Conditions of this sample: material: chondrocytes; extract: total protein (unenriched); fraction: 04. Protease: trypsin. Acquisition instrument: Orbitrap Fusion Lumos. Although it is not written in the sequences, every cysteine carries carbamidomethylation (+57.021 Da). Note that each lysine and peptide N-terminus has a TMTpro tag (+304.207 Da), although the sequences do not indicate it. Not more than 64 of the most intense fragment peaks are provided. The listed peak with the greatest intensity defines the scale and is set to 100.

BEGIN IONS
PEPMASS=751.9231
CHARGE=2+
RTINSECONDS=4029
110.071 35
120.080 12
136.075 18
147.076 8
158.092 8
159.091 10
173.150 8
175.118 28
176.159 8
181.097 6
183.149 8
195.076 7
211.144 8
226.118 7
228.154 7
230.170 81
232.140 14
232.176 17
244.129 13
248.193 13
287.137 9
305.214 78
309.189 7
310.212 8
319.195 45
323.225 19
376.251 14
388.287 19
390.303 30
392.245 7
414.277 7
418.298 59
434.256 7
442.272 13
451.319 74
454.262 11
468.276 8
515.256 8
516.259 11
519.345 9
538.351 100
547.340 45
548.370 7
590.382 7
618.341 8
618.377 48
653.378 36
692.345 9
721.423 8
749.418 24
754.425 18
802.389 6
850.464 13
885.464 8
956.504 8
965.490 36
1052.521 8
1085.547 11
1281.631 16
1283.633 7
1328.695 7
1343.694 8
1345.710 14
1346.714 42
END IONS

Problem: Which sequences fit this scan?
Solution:
1) LEAMTN[+0.9840]SK, probability 99%

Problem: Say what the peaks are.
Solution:
451.319: y1
538.351: y2
653.378: y3
754.425: y4
885.464: y5
956.504: y6
1085.547: y7
418.298: b1
547.340: b2
618.377: b3
749.418: b4
850.464: b5
965.490: b6
1052.521: b7
390.303: a1
519.345: a2
590.382: a3
721.423: a4
305.214: intact tag

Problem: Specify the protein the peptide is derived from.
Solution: Vinculin (Vcl, Q64727), residues 374 to 381.

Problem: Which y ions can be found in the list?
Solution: y1, y2, y3, y4, y5, y6 and y7.

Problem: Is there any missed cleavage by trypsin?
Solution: The peptide contains none.

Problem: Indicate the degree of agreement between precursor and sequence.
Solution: With a calculated m/z of 751.9226, the error comes to +0.6 ppm.